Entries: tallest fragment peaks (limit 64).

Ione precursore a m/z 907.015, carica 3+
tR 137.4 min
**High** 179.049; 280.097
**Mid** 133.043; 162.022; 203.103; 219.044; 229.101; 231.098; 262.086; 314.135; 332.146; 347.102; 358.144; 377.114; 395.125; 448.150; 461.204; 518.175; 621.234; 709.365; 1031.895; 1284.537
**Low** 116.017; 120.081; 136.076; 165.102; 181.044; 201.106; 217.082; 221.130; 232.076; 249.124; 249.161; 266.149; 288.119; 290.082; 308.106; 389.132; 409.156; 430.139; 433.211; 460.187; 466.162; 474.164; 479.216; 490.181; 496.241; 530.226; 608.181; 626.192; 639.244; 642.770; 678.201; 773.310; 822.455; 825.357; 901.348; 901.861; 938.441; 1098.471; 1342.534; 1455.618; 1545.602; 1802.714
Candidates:
1. TETFC[Carbamidomethyl]PMEC[Carbamidomethyl]PPNSHYELC[Carbamidomethyl]ADTC[Carbamidomethyl] - 90%
Monoisotopic mass: 2718.0165 Da | Matched intensity: 79% | From protein: IgGFc-binding protein (FCGBP, Q9Y6R7) | Neutral mass: 2718.023 Da | Stretches of unproven order: T1-E2, P6-L17
Fragment assignments:
| m/z | ion |
|---|---|
| 120.081 | F immonium |
| 133.043 | C(cam) immonium |
| 136.076 | Y immonium |
| 179.049 | y1 |
| 201.106 | PM-CO internal |
| 203.103 | a2 |
| 217.082 | DT internal |
| 221.130 | TF-CO internal |
| 229.101 | PM internal |
| 231.098 | b2 |
| 232.076 | C[Carbamidomethyl]A internal |
| 249.124 | TF internal |
| 262.086 | y2-H2O |
| 280.097 | y2 |
| 288.119 | ADT internal |
| 290.082 | EC[Carbamidomethyl] internal |
| 308.106 | FC[Carbamidomethyl] internal |
| 314.135 | b3-H2O |
| 332.146 | b3 |
| 347.102 | C[Carbamidomethyl]AD internal |
| 358.144 | PME internal |
| 377.114 | y3-H2O |
| 389.132 | C[Carbamidomethyl]PM internal |
| 395.125 | y3 |
| 409.156 | TFC[Carbamidomethyl] internal |
| 448.150 | y4-H2O |
| 460.187 | LC[Carbamidomethyl]AD internal |
| 461.204 | b4-H2O |
| 466.162 | y4 |
| 479.216 | b4 |
| 518.175 | C[Carbamidomethyl]PME internal |
| 608.181 | y5-H2O |
| 621.234 | b5-H2O |
| 626.192 | y5 |
| 639.244 | b5 |
| 773.310 | y13-H2O++ |
| 1031.895 | y17-H2O++ |
| 1545.602 | y13-H2O |

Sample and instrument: The sample originates from Homo sapiens. Fragmented by HCD.